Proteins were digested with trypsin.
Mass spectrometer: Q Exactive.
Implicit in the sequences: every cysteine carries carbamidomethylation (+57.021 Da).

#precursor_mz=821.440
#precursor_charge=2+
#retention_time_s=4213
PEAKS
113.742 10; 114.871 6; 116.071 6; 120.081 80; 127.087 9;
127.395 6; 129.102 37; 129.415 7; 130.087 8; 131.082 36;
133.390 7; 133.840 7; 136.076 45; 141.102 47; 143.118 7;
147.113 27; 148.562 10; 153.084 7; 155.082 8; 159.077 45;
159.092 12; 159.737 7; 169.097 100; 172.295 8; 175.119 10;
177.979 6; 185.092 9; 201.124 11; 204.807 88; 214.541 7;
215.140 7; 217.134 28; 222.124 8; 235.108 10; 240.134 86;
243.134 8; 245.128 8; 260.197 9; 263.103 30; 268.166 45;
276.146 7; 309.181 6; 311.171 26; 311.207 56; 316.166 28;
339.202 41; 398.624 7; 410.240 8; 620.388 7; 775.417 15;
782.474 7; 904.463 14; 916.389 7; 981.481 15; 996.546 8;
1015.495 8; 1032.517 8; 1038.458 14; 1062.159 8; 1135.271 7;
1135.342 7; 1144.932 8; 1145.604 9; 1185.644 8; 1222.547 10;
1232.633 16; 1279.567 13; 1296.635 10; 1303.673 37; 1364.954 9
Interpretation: APAVASLQETGEEVLK
How sure: very strong, 99%
Next best: none found
Theoretical neutral mass: 1640.8621 Da
Share of listed intensity explained: 43%
Bond coverage: 10 of 15
Measured neutral mass: 1640.865 Da
Matched peaks: b2 = 169.097, b3 = 240.134, a4 = 311.207, a2 = 141.102, PAV internal = 268.166, b4 = 339.202, y12 = 1303.673, y1-H2O = 129.102, y1 = 147.113, y11 = 1232.633, y7 = 775.417, y8 = 904.463, y2 = 260.197, y10 = 1145.604, b5 = 410.240, y9 = 1032.517, b3-H2O = 222.124, y1-NH3 = 130.087, y9-NH3 = 1015.495